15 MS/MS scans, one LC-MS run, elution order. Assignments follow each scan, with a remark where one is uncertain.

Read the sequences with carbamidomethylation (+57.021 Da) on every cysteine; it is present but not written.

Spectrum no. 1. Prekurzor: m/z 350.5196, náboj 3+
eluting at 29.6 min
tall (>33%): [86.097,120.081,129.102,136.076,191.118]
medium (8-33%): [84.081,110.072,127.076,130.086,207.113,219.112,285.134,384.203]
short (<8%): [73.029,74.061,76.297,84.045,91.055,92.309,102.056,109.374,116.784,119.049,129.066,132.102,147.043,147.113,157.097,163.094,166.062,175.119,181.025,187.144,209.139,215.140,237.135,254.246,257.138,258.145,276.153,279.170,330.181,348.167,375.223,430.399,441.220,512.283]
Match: YAGVFHVEK (0.80)
Peak assignments: 74.061 [y1²⁺] | 84.045 [immonium E-H2O] | 84.081 [immonium K-NH3] | 102.056 [immonium E] | 110.072 [immonium H] | 120.081 [immonium F] | 129.066 [int. AG] | 129.102 [y1-H2O] | 130.086 [y1-NH3] | 136.076 [immonium Y] | 147.113 [y1] | 157.097 [int. GV] | 207.113 [a2] | 209.139 [int. HV-CO] | 237.135 [int. HV] | 257.138 [int. FH-CO] | 258.145 [y2-H2O] | 276.153 [y2] | 285.134 [int. FH] | 330.181 [y5²⁺] | 375.223 [y3] | 384.203 [int. VFH] | 512.283 [y4]

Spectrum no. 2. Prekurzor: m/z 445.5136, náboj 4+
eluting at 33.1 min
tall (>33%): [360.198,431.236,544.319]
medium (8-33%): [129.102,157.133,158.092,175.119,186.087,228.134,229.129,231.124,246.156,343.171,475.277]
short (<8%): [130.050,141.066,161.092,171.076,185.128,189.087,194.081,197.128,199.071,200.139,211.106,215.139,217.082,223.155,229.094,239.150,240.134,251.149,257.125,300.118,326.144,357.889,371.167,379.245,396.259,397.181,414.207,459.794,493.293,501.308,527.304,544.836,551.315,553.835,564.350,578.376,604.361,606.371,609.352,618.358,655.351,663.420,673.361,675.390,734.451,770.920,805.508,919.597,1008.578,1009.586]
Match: VQKHLKALTSELANAR (0.99)
Source protein: Moesin (Msn, P26041)
Location: 518-533
Stretches of unproven order: V1-Q2, K3-H4, K6-A7, T9-S10
Peak assignments: 157.133 [int. AL-CO] | 158.092 [y1-NH3] | 161.092 [int. TS-CO] | 171.076 [int. TS-H2O] | 175.119 [y1] | 185.128 [int. AL] | 186.087 [int. AN] | 189.087 [int. TS] | 197.128 [int. LT-H2O] | 199.071 [int. SE-H2O] | 200.139 [a2] | 211.106 [b2-NH3] | 215.139 [int. LT] | 217.082 [int. SE] | 223.155 [int. HL-CO] | 228.134 [b2] | 229.129 [y2-NH3] | 246.156 [y2] | 251.149 [int. HL] | 257.125 [int. ANA] | 343.171 [y3-NH3] | 360.198 [y3] | 379.245 [int. KHL] | 414.207 [y4-NH3] | 431.236 [y4] | 459.794 [b8²⁺] | 493.293 [b4] | 544.319 [y5] | 544.836 [b10-H2O²⁺] | 553.835 [b10²⁺] | 578.376 [a5] | 606.371 [b5] | 609.352 [b11-H2O²⁺] | 618.358 [b11²⁺] | 655.351 [y6-H2O] | 673.361 [y6] | 805.508 [b7]

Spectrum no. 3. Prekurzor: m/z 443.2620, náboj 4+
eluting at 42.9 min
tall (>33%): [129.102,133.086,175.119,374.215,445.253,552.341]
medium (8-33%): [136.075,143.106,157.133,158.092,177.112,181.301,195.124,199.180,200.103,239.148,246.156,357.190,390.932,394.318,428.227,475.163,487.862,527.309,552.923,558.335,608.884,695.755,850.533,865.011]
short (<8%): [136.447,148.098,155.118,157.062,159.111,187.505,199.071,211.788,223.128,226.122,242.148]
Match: VKKQLQALSSELAQAR (0.90)
Source protein: Radixin (Rdx, P26043)
Location: 524-539
Stretches of unproven order: V1-E11
Peak assignments: 158.092 [y1-NH3] | 175.119 [y1] | 223.128 [y4²⁺] | 246.156 [y2] | 357.190 [y3-NH3] | 374.215 [y3] | 428.227 [y4-NH3] | 445.253 [y4] | 558.335 [y5]

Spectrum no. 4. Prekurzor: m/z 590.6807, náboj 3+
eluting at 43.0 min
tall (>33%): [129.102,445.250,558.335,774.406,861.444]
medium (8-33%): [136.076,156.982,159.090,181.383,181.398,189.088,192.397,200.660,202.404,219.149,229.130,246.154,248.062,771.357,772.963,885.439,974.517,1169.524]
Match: VKKQLQALSSELAQAR (0.90)
Source protein: Radixin (Rdx, P26043)
Location: 524-539
Stretches of unproven order: V1-A7, S10-E11, A13-Q14, A15-R16
Peak assignments: 229.130 [y2-NH3] | 246.154 [y2] | 445.250 [y4] | 558.335 [y5] | 774.406 [y7] | 861.444 [y8] | 974.517 [y9]

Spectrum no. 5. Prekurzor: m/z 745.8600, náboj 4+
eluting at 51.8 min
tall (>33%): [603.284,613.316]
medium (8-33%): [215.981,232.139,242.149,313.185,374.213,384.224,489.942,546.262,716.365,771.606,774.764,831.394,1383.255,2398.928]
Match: LQAALDNEAGGRPAMEPGNGSLDLGGDAAGR (0.90)
Source protein: Heterogeneous nuclear ribonucleoprotein U (Hnrnpu, Q8VEK3)
Location: 38-68
Stretches of unproven order: L1-Q2, L5-L22, G26-D27, G30-R31
Peak assignments: 232.139 [y2] | 242.149 [b2] | 313.185 [b3] | 374.213 [y4] | 384.224 [b4] | 546.262 [y6] | 603.284 [y7] | 716.365 [y8] | 831.394 [y9]

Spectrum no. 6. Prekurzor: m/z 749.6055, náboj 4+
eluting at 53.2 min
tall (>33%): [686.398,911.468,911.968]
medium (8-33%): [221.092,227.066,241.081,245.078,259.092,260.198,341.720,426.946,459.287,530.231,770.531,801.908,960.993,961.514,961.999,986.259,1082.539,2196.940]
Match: EDEEESLNEVGYDDIGGCRKQLAQIK (0.90)
Source protein: Transitional endoplasmic reticulum ATPase (Vcp, Q01853)
Location: 192-217
Stretches of unproven order: E1-D2, E3-L7, N8-E9, G11-D14, I15-L22, A23-Q24, I25-K26
Peak assignments: 227.066 [b2-H2O] | 245.078 [b2] | 260.198 [y2] | 459.287 [y4] | 686.398 [y12²⁺] | 911.468 [y16²⁺] | 960.993 [y17²⁺] | 1082.539 [y19²⁺]

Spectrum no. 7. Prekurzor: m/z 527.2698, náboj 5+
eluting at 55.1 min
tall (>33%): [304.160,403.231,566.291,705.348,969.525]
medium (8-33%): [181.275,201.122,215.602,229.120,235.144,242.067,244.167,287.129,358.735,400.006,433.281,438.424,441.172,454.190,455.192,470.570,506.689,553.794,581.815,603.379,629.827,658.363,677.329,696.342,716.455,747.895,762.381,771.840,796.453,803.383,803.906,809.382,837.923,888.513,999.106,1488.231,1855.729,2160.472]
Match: LLRFQSSHHSTDITSLDQYVER (0.90)
Source protein: Endoplasmin (Hsp90b1, P08113)
Location: 509-530
Stretches of unproven order: L1-H8, S10-D12, I13-L16, D17-Q18, E21-R22
Peak assignments: 201.122 [int. SL] | 229.120 [int. DI] | 287.129 [y2-NH3] | 304.160 [y2] | 403.231 [y3] | 441.172 [int. HSTD] | 470.570 [b12³⁺] | 553.794 [b9²⁺] | 566.291 [y4] | 677.329 [y5-NH3] | 696.342 [b12-H2O²⁺] | 705.348 [b12²⁺] | 803.906 [b14-NH3²⁺] | 809.382 [y6] | 969.525 [b8]

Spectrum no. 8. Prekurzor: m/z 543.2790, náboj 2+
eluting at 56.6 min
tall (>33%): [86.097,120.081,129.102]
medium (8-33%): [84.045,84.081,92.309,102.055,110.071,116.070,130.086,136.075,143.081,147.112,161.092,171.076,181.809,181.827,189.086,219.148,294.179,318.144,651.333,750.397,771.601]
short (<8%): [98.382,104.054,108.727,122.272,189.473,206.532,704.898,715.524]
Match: STFVLDEFK (0.90)
Source protein: Elongation factor 1-gamma (Eef1g, Q9D8N0)
Location: 286-294
Stretches of unproven order: S1-T2, L5-E7
Peak assignments: 84.045 [immonium E-H2O] | 84.081 [immonium K-NH3] | 86.097 [immonium L/I] | 102.055 [immonium E] | 120.081 [immonium F] | 129.102 [y1-H2O] | 130.086 [y1-NH3] | 147.112 [y1] | 161.092 [a2] | 171.076 [b2-H2O] | 189.086 [b2] | 294.179 [y2] | 318.144 [b3-H2O] | 651.333 [y5] | 750.397 [y6]

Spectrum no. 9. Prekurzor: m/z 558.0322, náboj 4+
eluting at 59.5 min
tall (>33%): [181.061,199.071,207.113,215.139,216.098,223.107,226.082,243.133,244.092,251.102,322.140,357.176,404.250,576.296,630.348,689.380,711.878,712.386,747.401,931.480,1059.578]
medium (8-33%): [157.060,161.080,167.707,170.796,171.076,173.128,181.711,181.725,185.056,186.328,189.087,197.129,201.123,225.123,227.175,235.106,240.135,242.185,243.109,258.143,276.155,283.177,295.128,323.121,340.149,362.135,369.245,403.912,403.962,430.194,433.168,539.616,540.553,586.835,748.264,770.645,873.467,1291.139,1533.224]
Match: NELESYAYSLKNQIGDKEK (0.99)
Source protein: Endoplasmic reticulum chaperone BiP (Hspa5, P20029)
Location: 564-582
Stretches of unproven order: N1-E2, E4-Y6, N12-Q13, G15-D16, E18-K19
Peak assignments: 216.098 [a2] | 226.082 [b2-H2O] | 244.092 [b2] | 258.143 [y2-H2O] | 276.155 [y2] | 322.140 [int. SYA] | 340.149 [b3-NH3] | 357.176 [b3] | 404.250 [y3] | 430.194 [int. GDKE] | 576.296 [y5] | 586.835 [y10²⁺] | 630.348 [y11²⁺] | 689.380 [y6] | 711.878 [y12²⁺] | 712.386 [y12²⁺+i] | 747.401 [y13²⁺] | 931.480 [y8] | 1059.578 [y9]

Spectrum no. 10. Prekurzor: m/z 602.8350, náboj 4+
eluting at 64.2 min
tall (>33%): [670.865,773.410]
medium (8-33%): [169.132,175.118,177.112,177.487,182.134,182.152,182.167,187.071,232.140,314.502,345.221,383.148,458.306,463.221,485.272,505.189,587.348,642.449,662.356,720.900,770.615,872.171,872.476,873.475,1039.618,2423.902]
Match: EGDVVKRTGAIVDVPVGEELLGR (0.90)
Source protein: ATP synthase F(1) complex subunit alpha, mitochondrial (Atp5f1a, Q03265)
Location: 127-149
Stretches of unproven order: E1-G2, D3-D13, G17-E18
Peak assignments: 175.118 [y1] | 187.071 [b2] | 232.140 [y2] | 345.221 [y3] | 383.148 [b4-H2O] | 458.306 [y4] | 485.272 [y9²⁺] | 587.348 [y5] | 662.356 [b13-NH3²⁺] | 670.865 [b13²⁺] | 773.410 [y7] | 872.476 [y8] | 873.475 [y8+i]

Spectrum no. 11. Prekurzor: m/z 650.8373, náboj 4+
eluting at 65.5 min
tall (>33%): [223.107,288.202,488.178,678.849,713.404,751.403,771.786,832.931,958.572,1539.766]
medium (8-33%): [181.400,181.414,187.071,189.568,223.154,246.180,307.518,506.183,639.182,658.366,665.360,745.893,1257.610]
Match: EGSYSISVLYGEEEVPRSPFKVK (0.90)
Source protein: Filamin-A (Flna, Q8BTM8)
Location: 1516-1538
Stretches of unproven order: E1-G2, S3-L9, G11-E12, E13-V15, P16-K21, V22-K23
Peak assignments: 187.071 [b2] | 246.180 [y2] | 506.183 [b5-H2O] | 658.366 [y11²⁺] | 713.404 [int. PRSPFK] | 751.403 [y13²⁺] | 832.931 [y14²⁺] | 958.572 [y8]

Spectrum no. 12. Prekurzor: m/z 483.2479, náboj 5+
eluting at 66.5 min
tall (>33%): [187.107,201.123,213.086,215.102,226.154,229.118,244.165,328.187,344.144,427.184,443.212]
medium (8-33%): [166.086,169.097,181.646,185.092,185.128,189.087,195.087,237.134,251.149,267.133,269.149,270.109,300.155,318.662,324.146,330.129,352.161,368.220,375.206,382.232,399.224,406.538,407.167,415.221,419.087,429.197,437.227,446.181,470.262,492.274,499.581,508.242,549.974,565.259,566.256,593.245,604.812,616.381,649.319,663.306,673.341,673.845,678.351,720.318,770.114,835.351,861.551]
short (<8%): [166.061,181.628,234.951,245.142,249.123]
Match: VDIDVPDVDVHGPDWHLKMPK (0.90)
Source protein: AHNAK nucleoprotein (Ahnak, E9Q616)
Stretches of unproven order: V1-D2, V5-V10, G12-D14, W15-H16, L17-K18, P20-K21
Peak assignments: 187.107 [a2] | 215.102 [b2] | 226.154 [y2-H2O] | 244.165 [y2] | 270.109 [int. GPD] | 328.187 [b3] | 330.129 [int. DVD] | 344.144 [int. DID] | 352.161 [int. DVH] | 375.206 [y3] | 407.167 [int. HGPD] | 415.221 [a4] | 427.184 [int. DVPD] | 429.197 [int. DVDV] | 437.227 [int. WHL] | 443.212 [b4] | 470.262 [y7²⁺] | 604.812 [y10²⁺] | 616.381 [y5] | 663.306 [int. PDVDVH] | 673.341 [y11²⁺] | 673.845 [y11²⁺+i]

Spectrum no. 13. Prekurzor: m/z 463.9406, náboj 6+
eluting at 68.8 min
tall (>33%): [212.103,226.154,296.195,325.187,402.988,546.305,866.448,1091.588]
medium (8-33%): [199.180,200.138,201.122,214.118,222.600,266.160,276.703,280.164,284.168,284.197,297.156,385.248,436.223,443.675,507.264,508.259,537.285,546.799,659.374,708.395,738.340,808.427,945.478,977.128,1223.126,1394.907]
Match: VTIAQGGVLPNIQAVLLPKKTESHHK (0.90)
Stretches of unproven order: V1-T2, I3-A4, Q5-V15, P18-K19, T21-E22, S23-H24, H25-K26
Peak assignments: 201.122 [b2] | 214.118 [int. GGV] | 266.160 [y2-H2O] | 284.168 [y2] | 284.197 [int. AVL] | 296.195 [b3-H2O] | 325.187 [int. LPN] | 385.248 [b4] | 508.259 [y4] | 537.285 [y9-H2O²⁺] | 546.305 [y9²⁺] | 659.374 [y11²⁺] | 708.395 [b8-H2O] | 738.340 [y6] | 866.448 [y7] | 1091.588 [y9]

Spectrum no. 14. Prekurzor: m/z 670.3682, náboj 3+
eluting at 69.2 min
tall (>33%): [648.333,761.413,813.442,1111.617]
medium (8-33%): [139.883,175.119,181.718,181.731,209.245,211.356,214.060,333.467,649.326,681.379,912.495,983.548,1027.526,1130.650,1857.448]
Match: DSRLVLEVAQHLGESTVR (0.90)
Source protein: ATP synthase F(1) complex catalytic subunit beta, mitochondrial (Atp5f1b, P56480)
Location: 92-109
Stretches of unproven order: D1-E7, V8-A9, G13-V17
Peak assignments: 175.119 [y1] | 648.333 [y6] | 681.379 [b12²⁺] | 761.413 [y7] | 813.442 [b7] | 983.548 [b9] | 1111.617 [b10]

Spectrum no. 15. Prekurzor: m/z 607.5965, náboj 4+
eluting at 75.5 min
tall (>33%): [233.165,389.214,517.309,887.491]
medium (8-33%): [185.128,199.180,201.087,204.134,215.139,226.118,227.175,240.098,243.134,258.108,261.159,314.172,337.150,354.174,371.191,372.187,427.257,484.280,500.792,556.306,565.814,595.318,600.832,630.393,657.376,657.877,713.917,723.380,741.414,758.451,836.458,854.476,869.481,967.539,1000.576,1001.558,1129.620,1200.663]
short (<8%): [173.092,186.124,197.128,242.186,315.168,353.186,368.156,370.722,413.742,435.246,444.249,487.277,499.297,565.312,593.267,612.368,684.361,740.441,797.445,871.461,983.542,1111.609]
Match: FLEQQNKILLAELEQLKGQGK (0.99)
Source protein: Vimentin (Vim, P20152)
Location: 123-143
Stretches of unproven order: F1-L2, E3-I8, G18-Q19, G20-K21
Peak assignments: 173.092 [int. AE-CO] | 185.128 [int. LA] | 186.124 [y2-H2O] | 199.180 [int. IL-CO] | 201.087 [int. AE] | 204.134 [y2] | 215.139 [int. LE-CO] | 227.175 [int. IL] | 233.165 [a2] | 240.098 [int. EQ-H2O] | 242.186 [int. KI] | 243.134 [int. LE] | 258.108 [int. EQ] | 261.159 [b2] | 314.172 [int. LAE] | 315.168 [y3-NH3] | 371.191 [int. LEQ] | 372.187 [b3-H2O] | 389.214 [y4] | 427.257 [int. LLAE] | 435.246 [y8-H2O²⁺] | 444.249 [y8²⁺] | 484.280 [int. LEQL] | 500.792 [y9²⁺] | 517.309 [y5] | 556.306 [y10-H2O²⁺] | 565.312 [y10²⁺] | 565.814 [y10²⁺+i] | 600.832 [y11²⁺] | 630.393 [y6] | 657.376 [y12²⁺] | 657.877 [y12²⁺+i] | 713.917 [y13²⁺] | 758.451 [y7] | 869.481 [y8-H2O] | 887.491 [y8] | 1000.576 [y9] | 1111.609 [y10-H2O] | 1129.620 [y10] | 1200.663 [y11]

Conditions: The specimen is from Mus musculus. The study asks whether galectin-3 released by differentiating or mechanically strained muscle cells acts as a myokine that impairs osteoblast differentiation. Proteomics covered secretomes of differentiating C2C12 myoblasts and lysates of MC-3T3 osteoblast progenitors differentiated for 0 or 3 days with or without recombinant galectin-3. Cell proteins acetone-precipitated, dissolved in urea, trypsin-digested, reduced with DTT, alkylated with IAA, C18 cleanup; C18 Hypersil Gold 90 min gradient; Q Exactive DDA top7, CID with ion-trap fragment spectra; spectral counting. The digestion used trypsin. Spectrometer: Q Exactive.